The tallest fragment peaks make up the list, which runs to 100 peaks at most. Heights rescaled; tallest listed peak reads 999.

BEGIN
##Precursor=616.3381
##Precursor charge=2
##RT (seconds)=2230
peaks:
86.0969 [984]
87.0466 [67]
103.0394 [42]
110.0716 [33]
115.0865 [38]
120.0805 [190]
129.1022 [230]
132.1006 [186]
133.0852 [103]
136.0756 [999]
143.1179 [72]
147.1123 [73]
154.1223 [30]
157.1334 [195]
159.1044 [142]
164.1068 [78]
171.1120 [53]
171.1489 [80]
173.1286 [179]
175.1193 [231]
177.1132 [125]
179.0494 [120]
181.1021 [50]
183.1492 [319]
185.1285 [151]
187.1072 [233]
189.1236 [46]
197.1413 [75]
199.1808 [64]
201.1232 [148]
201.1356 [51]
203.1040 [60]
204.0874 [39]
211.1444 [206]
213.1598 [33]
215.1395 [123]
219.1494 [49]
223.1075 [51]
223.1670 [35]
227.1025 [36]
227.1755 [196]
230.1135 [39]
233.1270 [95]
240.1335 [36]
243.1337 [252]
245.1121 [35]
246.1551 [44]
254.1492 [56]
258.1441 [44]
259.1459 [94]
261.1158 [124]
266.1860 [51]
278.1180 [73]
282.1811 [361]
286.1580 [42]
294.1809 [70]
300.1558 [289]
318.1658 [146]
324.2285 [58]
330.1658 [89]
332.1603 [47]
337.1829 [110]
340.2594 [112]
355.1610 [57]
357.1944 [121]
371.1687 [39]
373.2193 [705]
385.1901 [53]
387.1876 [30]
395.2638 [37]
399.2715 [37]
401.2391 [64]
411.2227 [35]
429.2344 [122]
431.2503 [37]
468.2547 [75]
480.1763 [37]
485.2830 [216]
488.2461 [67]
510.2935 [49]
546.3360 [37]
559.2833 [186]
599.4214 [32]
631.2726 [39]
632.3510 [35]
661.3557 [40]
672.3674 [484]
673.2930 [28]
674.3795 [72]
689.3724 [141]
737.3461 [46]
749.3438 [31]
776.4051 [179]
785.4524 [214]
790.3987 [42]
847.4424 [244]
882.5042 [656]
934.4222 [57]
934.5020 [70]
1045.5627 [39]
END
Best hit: VSYPILADPTR, 99%
Molecular formula: C56H90N14O17
Calculated mass: 1230.6608 Da
Error: +0.7 ppm
Explained intensity: 41%
Backbone bonds with an ion: 8 of 10
Fragment matches: immonium L/I 86.0969 | immonium Y 136.0756 | y_1 175.1193 | b_2 187.1072 | internal LAD 300.1558 | internal PIL 324.2285 | b_3-H2O 332.1603 | y_3 373.2193 | internal PILA 395.2638 | y_4 488.2461 | internal PILAD 510.2935 | y_5 559.2833 | y_6 672.3674 | y_7 785.4524 | y_8 882.5042 | y_9 1045.5627

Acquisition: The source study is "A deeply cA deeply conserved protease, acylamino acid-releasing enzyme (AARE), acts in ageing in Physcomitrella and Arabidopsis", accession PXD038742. The protease used was trypsin. The mass spectrometer was Q Exactive.